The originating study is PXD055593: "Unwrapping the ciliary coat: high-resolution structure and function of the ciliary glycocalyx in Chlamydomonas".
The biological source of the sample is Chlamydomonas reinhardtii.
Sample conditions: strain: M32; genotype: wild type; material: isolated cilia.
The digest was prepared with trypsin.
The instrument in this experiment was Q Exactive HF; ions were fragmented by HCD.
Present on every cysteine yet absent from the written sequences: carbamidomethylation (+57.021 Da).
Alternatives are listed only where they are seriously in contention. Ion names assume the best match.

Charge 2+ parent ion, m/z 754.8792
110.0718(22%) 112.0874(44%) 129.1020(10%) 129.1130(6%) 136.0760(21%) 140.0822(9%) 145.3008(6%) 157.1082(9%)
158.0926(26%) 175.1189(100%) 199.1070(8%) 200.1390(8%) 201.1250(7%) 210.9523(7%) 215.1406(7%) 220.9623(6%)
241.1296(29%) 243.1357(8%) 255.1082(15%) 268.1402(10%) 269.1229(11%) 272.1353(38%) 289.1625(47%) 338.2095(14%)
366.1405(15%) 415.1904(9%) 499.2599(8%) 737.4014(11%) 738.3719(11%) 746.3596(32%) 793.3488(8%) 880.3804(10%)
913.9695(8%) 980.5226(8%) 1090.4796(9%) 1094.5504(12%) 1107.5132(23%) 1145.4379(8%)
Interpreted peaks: y(1) +R (175.1189) | y(2) +N (289.1625) | y(8) (980.5226) | y(9) +N (1094.5504) | b(3) +REE (415.1904) | b(6) +NTY (793.3488) | b(7) +S (880.3804) | b(9) +LN (1107.5132) | y(1)-H2O (157.1082) | y(1)-NH3 (158.0926) | y(2)-NH3 (272.1353) | y(4)-NH3 (499.2599) | b(2)-H2O (268.1402) | b(2)-NH3 (269.1229) | b(9)-NH3 (1090.4796) | a(1) (129.1130) | prec-NH3²⁺ (746.3596) | internal SL (201.1250) | imm. R-NH3 (112.0874) | imm. Y (136.0760)
Best hit: REENTYSLNINR, probability 0.99
Mods: none
Calculated monoisotopic mass: 1507.7379 Da
Mass error: +3.9 ppm
Matched intensity: 68%
Bond coverage: 7 of 11
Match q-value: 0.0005
Protein match: Intraflagellar transport protein 144 (IFT144, A9XPA7)
Residues: 209-220
Organism: Chlamydomonas reinhardtii
Neutral mass: 1507.744 Da
Order not fixed by the main ion series: R1-E3, T5-Y6, L8-N9